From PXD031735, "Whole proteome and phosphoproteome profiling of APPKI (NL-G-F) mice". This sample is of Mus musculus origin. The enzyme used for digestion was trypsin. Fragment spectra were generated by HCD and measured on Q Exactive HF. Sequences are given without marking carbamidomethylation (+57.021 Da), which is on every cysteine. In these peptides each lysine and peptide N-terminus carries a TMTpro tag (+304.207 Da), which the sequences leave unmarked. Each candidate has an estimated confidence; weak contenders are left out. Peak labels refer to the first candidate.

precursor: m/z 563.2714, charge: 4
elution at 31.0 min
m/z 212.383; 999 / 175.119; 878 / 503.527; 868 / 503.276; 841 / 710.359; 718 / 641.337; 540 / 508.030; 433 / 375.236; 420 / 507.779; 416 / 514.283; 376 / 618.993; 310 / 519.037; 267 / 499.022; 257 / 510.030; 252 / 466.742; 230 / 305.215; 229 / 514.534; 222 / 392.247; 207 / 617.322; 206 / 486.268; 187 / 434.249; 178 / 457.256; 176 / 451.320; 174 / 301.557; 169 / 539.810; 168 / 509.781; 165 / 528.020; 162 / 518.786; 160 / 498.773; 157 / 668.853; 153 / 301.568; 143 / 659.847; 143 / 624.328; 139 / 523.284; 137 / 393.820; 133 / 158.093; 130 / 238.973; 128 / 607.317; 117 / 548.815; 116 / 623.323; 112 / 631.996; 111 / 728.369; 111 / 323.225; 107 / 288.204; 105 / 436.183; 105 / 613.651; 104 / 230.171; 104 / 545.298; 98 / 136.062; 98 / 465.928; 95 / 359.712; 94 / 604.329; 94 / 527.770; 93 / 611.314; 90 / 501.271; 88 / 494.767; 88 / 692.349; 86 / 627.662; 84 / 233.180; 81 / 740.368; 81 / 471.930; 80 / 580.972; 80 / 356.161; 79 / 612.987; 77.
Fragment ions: y1-NH3 158.093 | y1 175.119 | y2 288.204 | whole tag 305.215 | b4-H3PO4(2+) 359.712 | y3 375.236 | b1 392.247 | y4-H2O 486.268 | y9-H3PO4(2+) 539.810 | b7-H3PO4(2+) 545.298 | y10-H3PO4(2+) 604.329 | y5-H2O 623.323 | y5 641.337 | y11-H3PO4(2+) 668.853 | y6-H3PO4 710.359
What it could be: {"STS(+79.97)REELVRS(+79.97)HESLR": 0.40, "ST(+79.97)SREELVRS(+79.97)HESLR": 0.40, "S(+79.97)TSREELVRS(+79.97)HESLR": 0.05}
Protein: Striated muscle-specific serine/threonine-protein kinase (Speg, Q62407) | Residues: 509-523 | Taxon: Mus musculus